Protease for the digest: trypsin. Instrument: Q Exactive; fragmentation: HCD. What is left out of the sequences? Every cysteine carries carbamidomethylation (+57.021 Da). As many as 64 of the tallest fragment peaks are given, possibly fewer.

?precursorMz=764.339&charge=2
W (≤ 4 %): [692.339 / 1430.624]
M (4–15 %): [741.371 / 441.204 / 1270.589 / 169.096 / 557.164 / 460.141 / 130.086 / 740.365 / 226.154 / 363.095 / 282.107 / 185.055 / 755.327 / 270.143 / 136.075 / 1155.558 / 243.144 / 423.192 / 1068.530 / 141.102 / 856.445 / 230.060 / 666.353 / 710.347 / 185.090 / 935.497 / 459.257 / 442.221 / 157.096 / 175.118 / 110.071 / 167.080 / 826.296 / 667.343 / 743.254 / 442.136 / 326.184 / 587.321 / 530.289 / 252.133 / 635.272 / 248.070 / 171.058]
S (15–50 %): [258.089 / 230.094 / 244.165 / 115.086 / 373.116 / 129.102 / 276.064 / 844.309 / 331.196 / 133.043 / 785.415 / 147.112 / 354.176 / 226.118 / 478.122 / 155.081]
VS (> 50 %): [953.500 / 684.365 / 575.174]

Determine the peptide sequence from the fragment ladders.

Precursor (2+) at m/z 764.339: neutral mass 1526.663 Da.

The y-ion series, read from the C-terminus, with a start of 19.018 (water plus a proton):
y1 147.112: +128.094 = K
y2 244.165: +97.053 = P
y3 331.196: +87.031 = S
y4 459.257: +128.061 = Q
y5 530.289: +71.032 = A
y7 684.365: +154.076 = a gap that may be G + P (this step gives no order)
y8 785.415: +101.050 = T
y9 856.445: +71.030 = A
y10 953.500: +97.055 = P
y11 1068.530: +115.030 = D
y12 1155.558: +87.028 = S
y13 1270.589: +115.031 = D
y14 1430.624: +160.035 = C(+57.02)
From the final y ion to the whole peptide (MH+): 97.05 = P

The b ions, taken from the N-terminus, build up from a proton (1.007):
b2 258.089: +257.082 = a gap that may be C(+57.02) + P, or E + Q (this step gives no order)
b3 373.116: +115.027 = D
b5 575.174: +202.058 = a gap that may be A + M, or D + S (this step gives no order)
b ion 844.309: +269.135 = an open gap

What the steps support is PCDSDPAT<154.076>AQSPK; they leave the rest open.

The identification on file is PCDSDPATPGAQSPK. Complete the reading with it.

- PG: calculated 154.074, observed 154.076
The peptide's calculated mass is 1526.667 Da.

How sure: 99%
Explained peaks: 129.102 y1-H2O, 130.086 y1-NH3, 133.043 imm. C(cam), 141.102 PA-CO internal, 147.112 y1, 155.081 PG internal, 157.096 SP-CO internal, 167.080 SP-H2O internal, 169.096 PA internal, 185.090 SP internal, 226.118 PGA internal, 226.154 y2-H2O, 230.094 a2, 244.165 y2, 248.070 CD-CO internal, 252.133 PAT-H2O internal, 258.089 b2, 270.143 PAT internal, 276.064 CD internal, 331.196 y3, 354.176 PGAQ internal, 363.095 CDS internal, 373.116 b3, 442.136 b4-H2O, 459.257 y4, 478.122 CDSD internal, 530.289 y5, 557.164 b5-H2O, 575.174 b5, 666.353 y7-H2O, 667.343 y7-NH3, 684.365 y7, 755.327 precursor-H2O^2, 785.415 y8, 826.296 b8-H2O, 844.309 b8, 856.445 y9, 935.497 y10-H2O, 953.500 y10, 1068.530 y11, 1155.558 y12, 1270.589 y13, 1430.624 y14